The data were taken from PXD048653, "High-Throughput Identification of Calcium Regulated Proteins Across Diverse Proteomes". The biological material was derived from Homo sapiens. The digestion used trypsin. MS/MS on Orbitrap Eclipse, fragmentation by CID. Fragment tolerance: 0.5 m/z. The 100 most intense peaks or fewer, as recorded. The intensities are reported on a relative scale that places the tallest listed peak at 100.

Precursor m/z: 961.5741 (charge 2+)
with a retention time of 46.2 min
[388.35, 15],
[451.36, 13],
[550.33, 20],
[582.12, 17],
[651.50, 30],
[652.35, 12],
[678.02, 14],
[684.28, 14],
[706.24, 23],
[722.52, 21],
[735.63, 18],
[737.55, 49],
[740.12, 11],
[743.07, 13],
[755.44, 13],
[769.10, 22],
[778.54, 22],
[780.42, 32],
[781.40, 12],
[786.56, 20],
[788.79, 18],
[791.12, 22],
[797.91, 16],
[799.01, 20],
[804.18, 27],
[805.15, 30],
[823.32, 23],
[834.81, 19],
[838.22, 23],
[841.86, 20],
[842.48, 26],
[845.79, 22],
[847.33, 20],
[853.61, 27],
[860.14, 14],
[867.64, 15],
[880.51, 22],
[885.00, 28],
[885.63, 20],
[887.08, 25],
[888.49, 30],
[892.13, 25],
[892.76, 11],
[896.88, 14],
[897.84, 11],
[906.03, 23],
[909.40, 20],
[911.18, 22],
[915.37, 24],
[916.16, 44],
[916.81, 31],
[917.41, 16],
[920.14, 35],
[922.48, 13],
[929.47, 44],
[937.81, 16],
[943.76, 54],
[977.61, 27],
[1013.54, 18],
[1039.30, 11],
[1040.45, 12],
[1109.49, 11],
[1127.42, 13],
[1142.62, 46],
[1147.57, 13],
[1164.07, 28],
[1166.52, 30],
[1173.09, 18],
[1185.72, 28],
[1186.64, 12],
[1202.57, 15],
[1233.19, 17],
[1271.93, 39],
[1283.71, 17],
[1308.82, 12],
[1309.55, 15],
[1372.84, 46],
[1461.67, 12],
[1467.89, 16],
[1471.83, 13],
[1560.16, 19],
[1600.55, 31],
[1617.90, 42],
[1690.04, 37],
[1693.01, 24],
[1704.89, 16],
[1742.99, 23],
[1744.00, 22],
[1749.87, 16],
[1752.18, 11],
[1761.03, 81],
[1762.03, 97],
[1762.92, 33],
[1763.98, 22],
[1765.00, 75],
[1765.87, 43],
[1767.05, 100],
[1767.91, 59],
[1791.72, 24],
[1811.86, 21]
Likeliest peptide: (+304.21)-K(+304.21)FEEETVK(+304.21)
Chance of being right: 90%
Chemical formula: C69[13C]21H147N13[15N]6O25
Error: -0.3 ppm
Share of listed intensity explained: 16%
Backbone bonds with an ion: 6 of 7
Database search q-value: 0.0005
Protein: Eukaryotic translation initiation factor 5B (EIF5B, O60841)
Residues: 275-282
Taxon: Homo sapiens
Order not fixed by the main ion series: F2-E3
Peak annotations: 451.36 y1+, 550.33 y2+, 651.50 y3+, 780.42 y4+, 909.40 y5+, 1185.72 y7+, 737.55 b1+, 1013.54 b3+, 1142.62 b4+, 1271.93 b5+, 1372.84 b6+, 1471.83 b7+, 867.64 b2-NH3+, 652.35 y3+ M+1, 781.40 y4+ M+1, 1186.64 y7+ M+1